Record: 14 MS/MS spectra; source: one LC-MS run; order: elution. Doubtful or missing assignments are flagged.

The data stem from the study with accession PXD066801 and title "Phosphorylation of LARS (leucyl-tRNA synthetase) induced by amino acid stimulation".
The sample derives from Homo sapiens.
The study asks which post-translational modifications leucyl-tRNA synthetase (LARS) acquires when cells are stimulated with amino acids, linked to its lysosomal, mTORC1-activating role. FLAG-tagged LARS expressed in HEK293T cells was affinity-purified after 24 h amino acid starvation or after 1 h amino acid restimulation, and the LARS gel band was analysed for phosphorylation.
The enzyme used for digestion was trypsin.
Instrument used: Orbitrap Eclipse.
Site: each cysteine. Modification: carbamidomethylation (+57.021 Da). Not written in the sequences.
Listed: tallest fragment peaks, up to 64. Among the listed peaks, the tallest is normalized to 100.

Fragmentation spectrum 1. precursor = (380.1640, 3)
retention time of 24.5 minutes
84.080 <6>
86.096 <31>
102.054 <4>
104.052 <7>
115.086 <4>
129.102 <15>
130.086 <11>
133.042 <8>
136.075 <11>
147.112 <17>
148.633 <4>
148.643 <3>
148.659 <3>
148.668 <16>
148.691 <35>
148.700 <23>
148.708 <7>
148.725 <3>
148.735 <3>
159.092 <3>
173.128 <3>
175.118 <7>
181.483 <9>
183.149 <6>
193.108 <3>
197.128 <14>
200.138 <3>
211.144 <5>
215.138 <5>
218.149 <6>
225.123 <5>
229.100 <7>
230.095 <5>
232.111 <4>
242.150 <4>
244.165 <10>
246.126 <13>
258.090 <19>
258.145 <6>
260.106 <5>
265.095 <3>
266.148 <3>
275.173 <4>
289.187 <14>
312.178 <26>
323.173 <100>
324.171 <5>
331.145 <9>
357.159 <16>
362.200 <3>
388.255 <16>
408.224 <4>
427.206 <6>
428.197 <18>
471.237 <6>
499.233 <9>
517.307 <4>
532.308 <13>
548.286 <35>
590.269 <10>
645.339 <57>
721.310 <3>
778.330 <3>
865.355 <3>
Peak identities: 175.118 is y1, 312.178 is y2, 427.206 is y3, 590.269 is y4, 721.310 is y5, 778.330 is y6, 865.355 is y7, 133.042 is a1, 246.126 is a2, 86.096 is imm. L/I, 104.052 is imm. M, 136.075 is imm. Y
Possible sequences:
1. CLSGMYDHR 95%
Mass error: +0.5 ppm; Protein match: Heterogeneous nuclear ribonucleoprotein F (HNRNPF, P52597); Protein positions: 267-275; Protein's organism: Homo sapiens; Measured neutral mass: 1137.470 Da; Cleavage: one end was not made by the enzyme

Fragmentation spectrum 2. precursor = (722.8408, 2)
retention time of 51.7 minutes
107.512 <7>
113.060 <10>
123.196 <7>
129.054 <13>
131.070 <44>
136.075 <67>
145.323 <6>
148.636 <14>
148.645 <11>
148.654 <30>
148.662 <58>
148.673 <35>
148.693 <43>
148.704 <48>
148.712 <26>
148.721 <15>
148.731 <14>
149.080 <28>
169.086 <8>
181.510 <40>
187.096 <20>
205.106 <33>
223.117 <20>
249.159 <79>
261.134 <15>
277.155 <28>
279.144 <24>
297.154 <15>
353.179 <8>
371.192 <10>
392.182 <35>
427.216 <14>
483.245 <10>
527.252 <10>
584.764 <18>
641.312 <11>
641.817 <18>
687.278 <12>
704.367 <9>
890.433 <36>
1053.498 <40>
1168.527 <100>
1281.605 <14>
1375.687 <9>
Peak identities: 704.367 is y5, 890.433 is y7, 1053.498 is y8, 527.252 is y8(2+), 1168.527 is y9, 584.764 is y9(2+), 1281.605 is y10, 641.312 is y10(2+), 277.155 is b2, 392.182 is b3, 249.159 is a2, 136.075 is imm. Y
Possible sequences:
1. YLDYGEENWKK 99%
Mass error: +0.0 ppm; Protein match: Leucine--tRNA ligase, cytoplasmic (LARS1, Q9P2J5); Protein positions: 531-541; Protein's organism: Homo sapiens; Measured neutral mass: 1443.667 Da; Cleavage: one end was not made by the enzyme

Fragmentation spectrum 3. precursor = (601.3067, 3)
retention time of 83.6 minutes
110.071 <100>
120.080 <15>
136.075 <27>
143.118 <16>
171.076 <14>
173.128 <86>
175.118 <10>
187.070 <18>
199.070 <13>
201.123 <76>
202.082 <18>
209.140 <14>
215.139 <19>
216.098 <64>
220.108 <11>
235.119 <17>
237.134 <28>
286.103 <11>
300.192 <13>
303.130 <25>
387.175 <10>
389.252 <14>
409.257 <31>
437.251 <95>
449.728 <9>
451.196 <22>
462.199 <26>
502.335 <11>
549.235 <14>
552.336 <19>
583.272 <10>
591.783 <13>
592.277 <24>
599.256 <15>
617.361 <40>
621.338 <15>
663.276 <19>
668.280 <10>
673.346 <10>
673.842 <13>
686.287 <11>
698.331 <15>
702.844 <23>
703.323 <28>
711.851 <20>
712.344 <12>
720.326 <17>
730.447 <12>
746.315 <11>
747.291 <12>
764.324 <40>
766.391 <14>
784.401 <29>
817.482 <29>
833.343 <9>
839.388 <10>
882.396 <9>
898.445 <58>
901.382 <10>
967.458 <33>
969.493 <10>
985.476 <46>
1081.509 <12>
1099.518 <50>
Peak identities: no assignments
Possible sequences: not identified
Measured neutral mass: 1800.898 Da

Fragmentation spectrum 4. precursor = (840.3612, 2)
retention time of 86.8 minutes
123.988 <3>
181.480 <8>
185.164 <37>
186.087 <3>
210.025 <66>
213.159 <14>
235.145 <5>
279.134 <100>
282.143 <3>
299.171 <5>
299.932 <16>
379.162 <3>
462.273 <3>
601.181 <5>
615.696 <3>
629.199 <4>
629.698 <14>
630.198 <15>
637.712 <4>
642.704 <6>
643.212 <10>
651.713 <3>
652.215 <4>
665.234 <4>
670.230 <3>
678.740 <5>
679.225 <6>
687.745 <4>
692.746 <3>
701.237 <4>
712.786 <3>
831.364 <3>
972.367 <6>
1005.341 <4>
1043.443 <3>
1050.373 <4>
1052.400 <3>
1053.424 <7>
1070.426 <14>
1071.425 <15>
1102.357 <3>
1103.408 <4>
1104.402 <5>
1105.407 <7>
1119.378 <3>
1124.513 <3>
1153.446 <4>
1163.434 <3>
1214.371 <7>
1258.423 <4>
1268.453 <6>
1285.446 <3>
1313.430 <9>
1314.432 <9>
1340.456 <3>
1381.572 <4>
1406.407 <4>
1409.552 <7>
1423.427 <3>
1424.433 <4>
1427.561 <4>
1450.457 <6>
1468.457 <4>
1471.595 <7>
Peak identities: 379.162 is y3, 1153.446 is y10, 1268.453 is y11, 1381.572 is y12, 186.087 is b2, 299.171 is b3, 282.143 is b3-NH3, 1124.513 is b11-NH3, 831.364 is parent-H2O(2+)
Possible sequences:
1. QGLLDAYHDGACCSL 50%
2. another sequence or form 50%
Measured neutral mass: 1678.708 Da

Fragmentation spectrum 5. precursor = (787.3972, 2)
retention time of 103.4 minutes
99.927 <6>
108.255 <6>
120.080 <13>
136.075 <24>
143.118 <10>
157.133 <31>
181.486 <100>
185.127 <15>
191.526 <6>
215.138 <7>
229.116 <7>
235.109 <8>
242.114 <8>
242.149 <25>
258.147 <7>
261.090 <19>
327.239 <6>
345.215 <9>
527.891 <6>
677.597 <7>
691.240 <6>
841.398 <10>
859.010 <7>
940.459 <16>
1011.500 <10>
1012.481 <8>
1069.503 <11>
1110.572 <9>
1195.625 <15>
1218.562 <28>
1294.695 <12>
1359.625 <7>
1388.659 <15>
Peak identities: 841.398 is y6, 940.459 is y7, 1069.503 is y8, 1388.659 is y10, 185.127 is b2, 1218.562 is b10-NH3, 157.133 is a2, 136.075 is imm. Y
Possible sequences:
1. ALYREVM[Oxidation]LENYR via the M+1 peak 70%
2. another sequence or form 30%
Measured neutral mass: 1572.780 Da (M+1 peak)

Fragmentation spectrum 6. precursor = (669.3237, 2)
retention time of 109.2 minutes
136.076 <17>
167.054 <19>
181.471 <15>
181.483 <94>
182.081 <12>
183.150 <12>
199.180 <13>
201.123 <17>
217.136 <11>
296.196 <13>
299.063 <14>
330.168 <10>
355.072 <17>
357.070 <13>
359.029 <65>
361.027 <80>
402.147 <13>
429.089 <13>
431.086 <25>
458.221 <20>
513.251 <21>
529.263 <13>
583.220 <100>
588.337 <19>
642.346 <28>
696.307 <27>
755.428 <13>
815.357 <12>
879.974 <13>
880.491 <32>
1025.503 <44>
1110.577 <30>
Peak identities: 182.081 is y1, 583.220 is y5, 696.307 is y6, 330.168 is b3, 458.221 is b4, 642.346 is b6, 755.428 is b7, 402.147 is int PSGC, 136.076 is imm. Y
Possible sequences:
1. TDIQIALPSGCY 90%
Mass error: -0.3 ppm; Protein match: Deoxyuridine 5'-triphosphate nucleotidohydrolase, mitochondrial (DUT, P33316); Protein positions: 156-167; Protein's organism: Homo sapiens; Measured neutral mass: 1336.633 Da; Cleavage: one end was not made by the enzyme

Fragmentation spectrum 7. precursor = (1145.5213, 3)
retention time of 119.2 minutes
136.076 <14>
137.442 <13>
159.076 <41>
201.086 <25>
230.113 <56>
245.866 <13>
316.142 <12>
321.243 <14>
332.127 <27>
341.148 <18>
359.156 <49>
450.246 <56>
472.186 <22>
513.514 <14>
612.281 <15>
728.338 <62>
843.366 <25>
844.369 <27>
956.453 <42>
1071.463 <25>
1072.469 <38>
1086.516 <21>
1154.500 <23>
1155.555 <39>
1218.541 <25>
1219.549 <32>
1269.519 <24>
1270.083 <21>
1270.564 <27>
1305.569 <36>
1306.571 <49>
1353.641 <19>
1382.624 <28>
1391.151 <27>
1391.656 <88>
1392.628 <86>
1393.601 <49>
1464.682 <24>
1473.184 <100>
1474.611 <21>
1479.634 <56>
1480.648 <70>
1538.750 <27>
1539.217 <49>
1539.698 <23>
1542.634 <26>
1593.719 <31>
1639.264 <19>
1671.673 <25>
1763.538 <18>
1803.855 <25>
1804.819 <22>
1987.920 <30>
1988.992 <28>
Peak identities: no assignments
Possible sequences: none found
Measured neutral mass: 3433.542 Da

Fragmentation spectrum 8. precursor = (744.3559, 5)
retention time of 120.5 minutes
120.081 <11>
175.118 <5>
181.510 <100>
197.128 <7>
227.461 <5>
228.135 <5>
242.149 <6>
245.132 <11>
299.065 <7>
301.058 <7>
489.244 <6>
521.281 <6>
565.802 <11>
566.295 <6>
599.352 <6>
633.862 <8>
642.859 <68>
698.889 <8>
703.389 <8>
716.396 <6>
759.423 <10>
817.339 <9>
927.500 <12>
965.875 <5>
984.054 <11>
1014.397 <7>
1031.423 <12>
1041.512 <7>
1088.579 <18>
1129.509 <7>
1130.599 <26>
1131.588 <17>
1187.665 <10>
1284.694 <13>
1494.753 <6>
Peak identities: 175.118 is y1, 817.339 is y13(2+), 1031.423 is y16(2+), 242.149 is b2, 703.389 is b6, 965.875 is y15-NH3(2+), 120.081 is imm. F
Possible sequences:
1. IQLPHNPGPITVQFINQWM[Oxidation]NDTDCFLGHHDR via the M+1 peak 60%
2. another sequence or form 40%
Measured neutral mass: 3716.743 Da (M+1 peak)

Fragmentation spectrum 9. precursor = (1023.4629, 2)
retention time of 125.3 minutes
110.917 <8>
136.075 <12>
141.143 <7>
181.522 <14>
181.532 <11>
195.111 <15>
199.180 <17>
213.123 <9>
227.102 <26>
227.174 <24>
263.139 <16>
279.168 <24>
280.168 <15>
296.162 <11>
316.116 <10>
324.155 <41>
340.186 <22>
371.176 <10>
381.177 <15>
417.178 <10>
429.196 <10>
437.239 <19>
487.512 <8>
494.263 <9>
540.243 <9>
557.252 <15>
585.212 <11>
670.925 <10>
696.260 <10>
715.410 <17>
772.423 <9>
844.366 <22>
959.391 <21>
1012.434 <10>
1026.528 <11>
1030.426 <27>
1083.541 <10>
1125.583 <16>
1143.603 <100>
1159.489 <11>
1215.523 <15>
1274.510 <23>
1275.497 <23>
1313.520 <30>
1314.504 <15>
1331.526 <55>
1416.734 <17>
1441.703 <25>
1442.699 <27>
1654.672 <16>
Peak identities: 279.168 is y2, 715.410 is y6, 772.423 is y7, 429.196 is b4, 557.252 is b5, 844.366 is b8, 959.391 is b9, 1030.426 is b10, 1159.489 is b11, 1274.510 is b12, 1331.526 is b13, 1654.672 is b16, 1012.434 is b10-H2O, 1313.520 is b13-H2O, 1314.504 is b13-NH3, 316.116 is int GEE, 324.155 is int PPE, 340.186 is int PEL, 381.177 is int GPPE, 437.239 is int PPEL
Possible sequences:
1. IGEEQSAEDAEDGPPELLF 99%
Mass error: -0.0 ppm; Protein match: Histone-binding protein RBBP7 (RBBP7, Q16576); Protein positions: 349-367; Protein's organism: Homo sapiens; Measured neutral mass: 2044.911 Da; Cleavage: one end was not made by the enzyme

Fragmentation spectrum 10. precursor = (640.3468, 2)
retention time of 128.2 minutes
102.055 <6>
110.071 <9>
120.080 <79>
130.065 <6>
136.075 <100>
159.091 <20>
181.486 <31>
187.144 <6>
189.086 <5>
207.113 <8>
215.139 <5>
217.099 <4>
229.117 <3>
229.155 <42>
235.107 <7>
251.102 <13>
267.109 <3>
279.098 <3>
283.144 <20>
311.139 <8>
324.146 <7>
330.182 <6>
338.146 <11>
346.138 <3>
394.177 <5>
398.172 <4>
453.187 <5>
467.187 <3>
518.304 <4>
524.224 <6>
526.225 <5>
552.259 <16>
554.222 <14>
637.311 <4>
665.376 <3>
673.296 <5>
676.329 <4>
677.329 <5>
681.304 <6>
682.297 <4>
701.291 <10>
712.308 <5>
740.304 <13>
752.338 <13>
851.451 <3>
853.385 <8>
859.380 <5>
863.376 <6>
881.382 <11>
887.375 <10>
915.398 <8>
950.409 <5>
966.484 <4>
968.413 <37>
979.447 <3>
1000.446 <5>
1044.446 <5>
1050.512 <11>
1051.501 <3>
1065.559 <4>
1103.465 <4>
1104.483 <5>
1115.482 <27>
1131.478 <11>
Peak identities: 518.304 is y4, 665.376 is y5, 851.451 is y6, 966.484 is y7, 1065.559 is y8, 215.139 is b2, 187.144 is a2, 120.080 is imm. F, 159.091 is imm. W
Possible sequences:
1. TLVDWFPVFR 50%
2. another sequence or form 50%
Measured neutral mass: 1278.679 Da

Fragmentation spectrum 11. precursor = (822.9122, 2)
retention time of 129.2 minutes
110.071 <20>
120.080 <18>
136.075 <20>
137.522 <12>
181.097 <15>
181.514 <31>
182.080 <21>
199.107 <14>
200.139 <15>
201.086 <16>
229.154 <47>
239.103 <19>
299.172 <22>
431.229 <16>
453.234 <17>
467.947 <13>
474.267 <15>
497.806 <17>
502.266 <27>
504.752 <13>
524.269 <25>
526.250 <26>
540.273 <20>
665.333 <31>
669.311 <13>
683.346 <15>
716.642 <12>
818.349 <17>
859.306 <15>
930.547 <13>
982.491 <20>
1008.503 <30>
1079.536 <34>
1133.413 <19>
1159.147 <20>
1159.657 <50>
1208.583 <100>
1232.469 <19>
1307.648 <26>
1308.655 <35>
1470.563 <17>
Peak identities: 182.080 is y1, 239.103 is y2, 683.346 is b6, 1008.503 is b9, 1079.536 is b10, 1208.583 is b11, 1307.648 is b12, 502.266 is b5-H2O, 665.333 is b6-H2O, 199.107 is a2, 526.250 is int PDLAE, 136.075 is imm. Y, 1308.655 is b12+i
Possible sequences:
1. EPPPVYPDLAEVVGY 99%
Mass error: +0.9 ppm; Protein match: Acyl-coenzyme A diphosphatase NUDT19 (NUDT19, A8MXV4); Protein positions: 223-237; Protein's organism: Homo sapiens; Measured neutral mass: 1643.810 Da; Cleavage: one end was not made by the enzyme

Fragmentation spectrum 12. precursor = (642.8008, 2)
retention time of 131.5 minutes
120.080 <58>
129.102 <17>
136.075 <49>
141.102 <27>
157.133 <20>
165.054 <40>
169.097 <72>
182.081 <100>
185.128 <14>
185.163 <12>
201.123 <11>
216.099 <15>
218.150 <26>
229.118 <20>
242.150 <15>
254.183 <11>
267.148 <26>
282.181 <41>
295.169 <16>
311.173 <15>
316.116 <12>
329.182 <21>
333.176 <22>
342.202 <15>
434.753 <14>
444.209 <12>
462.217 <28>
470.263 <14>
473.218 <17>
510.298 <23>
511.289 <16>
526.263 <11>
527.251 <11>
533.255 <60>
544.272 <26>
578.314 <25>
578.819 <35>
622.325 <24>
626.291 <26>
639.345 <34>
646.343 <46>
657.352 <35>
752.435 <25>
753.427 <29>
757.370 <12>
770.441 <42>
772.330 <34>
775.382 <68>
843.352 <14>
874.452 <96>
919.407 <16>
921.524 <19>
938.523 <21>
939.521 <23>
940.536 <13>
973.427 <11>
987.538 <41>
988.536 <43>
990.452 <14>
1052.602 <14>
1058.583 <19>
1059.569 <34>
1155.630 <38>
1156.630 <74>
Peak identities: 182.081 is y1, 295.169 is y2, 772.330 is b6, 919.407 is b7, 990.452 is b8, 973.427 is b8-NH3, 267.148 is a2, 120.080 is imm. F, 136.075 is imm. Y
Possible sequences:
1. FFYDQAFAIY 60%
2. another sequence or form 40%
Measured neutral mass: 1283.587 Da

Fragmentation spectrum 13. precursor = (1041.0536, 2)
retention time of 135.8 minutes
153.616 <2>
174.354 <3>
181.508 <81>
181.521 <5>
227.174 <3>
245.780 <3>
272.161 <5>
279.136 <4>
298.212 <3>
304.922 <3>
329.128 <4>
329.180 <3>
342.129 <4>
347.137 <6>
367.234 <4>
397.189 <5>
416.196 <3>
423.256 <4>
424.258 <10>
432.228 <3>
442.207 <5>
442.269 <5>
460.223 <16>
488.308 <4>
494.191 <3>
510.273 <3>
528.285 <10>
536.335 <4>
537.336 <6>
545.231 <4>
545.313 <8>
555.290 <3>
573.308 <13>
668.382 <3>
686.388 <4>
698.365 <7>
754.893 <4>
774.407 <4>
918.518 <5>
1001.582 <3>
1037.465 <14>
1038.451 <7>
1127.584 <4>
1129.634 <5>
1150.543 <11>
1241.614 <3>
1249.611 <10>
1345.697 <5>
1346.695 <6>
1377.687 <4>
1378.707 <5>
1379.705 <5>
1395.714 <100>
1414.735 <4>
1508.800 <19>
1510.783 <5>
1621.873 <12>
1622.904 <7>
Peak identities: 488.308 is y4, 1127.584 is y9, 1395.714 is y12, 698.365 is y12(2+), 1508.800 is y13, 754.893 is y13(2+), 1621.873 is y14, 347.137 is b4, 460.223 is b5, 573.308 is b6, 686.388 is b7, 1377.687 is y12-H2O, 1378.707 is y12-NH3, 329.128 is b4-H2O, 442.207 is b5-H2O, 555.290 is b6-H2O, 668.382 is b7-H2O, 432.228 is a5, 545.313 is a6, 227.174 is int LL, 272.161 is int SAL, 298.212 is int ALL, 545.231 is int PGNFE, 1379.705 is y12-NH3+i
Possible sequences:
1. GMSALLLPGNFESYLELVK 90%
Mass error: +0.6 ppm; Protein match: Succinate dehydrogenase cytochrome b560 subunit, mitochondrial (SDHC, Q99643); Protein positions: 86-104; Protein's organism: Homo sapiens; Measured neutral mass: 2080.093 Da; Cleavage: one end was not made by the enzyme

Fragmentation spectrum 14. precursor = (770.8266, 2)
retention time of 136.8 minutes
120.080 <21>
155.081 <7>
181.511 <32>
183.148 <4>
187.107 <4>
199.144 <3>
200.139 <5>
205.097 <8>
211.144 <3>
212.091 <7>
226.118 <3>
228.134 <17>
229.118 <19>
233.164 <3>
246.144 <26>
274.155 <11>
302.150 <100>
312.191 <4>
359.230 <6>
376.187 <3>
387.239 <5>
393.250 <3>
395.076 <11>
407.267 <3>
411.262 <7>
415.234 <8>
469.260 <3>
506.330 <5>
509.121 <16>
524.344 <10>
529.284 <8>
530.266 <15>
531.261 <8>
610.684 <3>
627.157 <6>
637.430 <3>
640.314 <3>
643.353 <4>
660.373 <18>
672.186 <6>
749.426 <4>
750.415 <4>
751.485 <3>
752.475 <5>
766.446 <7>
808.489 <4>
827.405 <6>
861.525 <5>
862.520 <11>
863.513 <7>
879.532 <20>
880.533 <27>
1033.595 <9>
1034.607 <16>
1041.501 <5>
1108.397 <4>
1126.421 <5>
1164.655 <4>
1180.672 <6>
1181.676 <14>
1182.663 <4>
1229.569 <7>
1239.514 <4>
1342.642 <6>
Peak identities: 205.097 is y1, 302.150 is y2, 415.234 is y3, 643.353 is y5, 1126.421 is b10, 1239.514 is b11, 1108.397 is b10-H2O, 120.080 is imm. F
Possible sequences:
1. GMGESCFEDLLPW 60%
2. another sequence or form 40%
Measured neutral mass: 1539.639 Da